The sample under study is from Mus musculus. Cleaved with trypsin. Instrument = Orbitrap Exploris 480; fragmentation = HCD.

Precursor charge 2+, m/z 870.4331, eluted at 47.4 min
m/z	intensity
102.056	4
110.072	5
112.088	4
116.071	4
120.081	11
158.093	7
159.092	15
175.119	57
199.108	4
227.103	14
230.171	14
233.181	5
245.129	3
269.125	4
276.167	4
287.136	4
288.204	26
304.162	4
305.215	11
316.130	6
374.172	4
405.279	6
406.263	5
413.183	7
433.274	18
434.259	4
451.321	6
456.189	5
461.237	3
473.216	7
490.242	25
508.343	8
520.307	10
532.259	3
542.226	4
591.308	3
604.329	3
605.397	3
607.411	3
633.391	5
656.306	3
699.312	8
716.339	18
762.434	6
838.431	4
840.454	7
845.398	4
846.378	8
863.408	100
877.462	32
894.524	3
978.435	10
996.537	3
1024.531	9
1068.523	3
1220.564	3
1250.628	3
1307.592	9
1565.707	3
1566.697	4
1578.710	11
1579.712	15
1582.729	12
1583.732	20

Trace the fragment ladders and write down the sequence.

Precursor neutral mass is 1738.852 Da (m/z 870.4331, charge state 2+).

y ladder from the C-terminus, baseline water + proton = 19.018:
y1 175.119: +156.101 = R
y2 304.162: +129.043 = E
y3 490.242: +186.080 = W
y5 716.339: +226.097 = a gap (could be E + P, in either order)
y6 863.408: +147.069 = F
y7 978.435: +115.027 = D
y9 1220.564: +242.129 = a gap (could be E + L/I, in either order)
y10 1307.592: +87.028 = S
Subtract the last y ion from the whole peptide (MH+): 432.27 = Q with the terminal +304.21

b series, reading in from the N-terminus, initial value a proton (1.007):
b1 433.274: +432.267 = Q with the terminal +304.21
b2 520.307: +87.033 = S
b3 633.391: +113.084 = L/I
b4 762.434: +129.043 = E
b5 877.462: +115.028 = D
b6 1024.531: +147.069 = F
b8 1250.628: +226.097 = a gap (could be E + P, in either order)
Gap between the last b ion and the whole peptide (MH+, less water): 471.22 = an unread stretch

Reading, N- to C-terminus: [TMTpro]-QSLEDF{226.097}WER (unresolved stretches are given as masses). I and L are not distinguished.

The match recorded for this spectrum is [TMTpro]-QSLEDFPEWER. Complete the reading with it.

The gap of 226.097 is PE, calculated 226.095.
Calculated mass 1738.849 Da; observed 1738.852 Da.

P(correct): 0.99
Interpreted peaks: 102.056 -> imm. E; 112.088 -> imm. R-NH3; 120.081 -> imm. F; 158.093 -> y1-NH3; 159.092 -> imm. W; 175.119 -> y1; 199.108 -> internal-PE-CO; 227.103 -> internal-PE; 245.129 -> internal-FP; 287.136 -> y2-NH3; 304.162 -> y2; 305.215 -> whole tag; 316.130 -> internal-EW; 374.172 -> internal-FPE; 405.279 -> a1; 413.183 -> internal-PEW; 433.274 -> b1; 473.216 -> y3-NH3; 490.242 -> y3; 520.307 -> b2; 542.226 -> internal-PEWE; 605.397 -> a3; 633.391 -> b3; 699.312 -> y5-NH3; 716.339 -> y5; 762.434 -> b4; 845.398 -> y6-H2O; 846.378 -> y6-NH3; 863.408 -> y6; 877.462 -> b5; 978.435 -> y7; 996.537 -> a6; 1024.531 -> b6; 1220.564 -> y9; 1250.628 -> b8; 1307.592 -> y10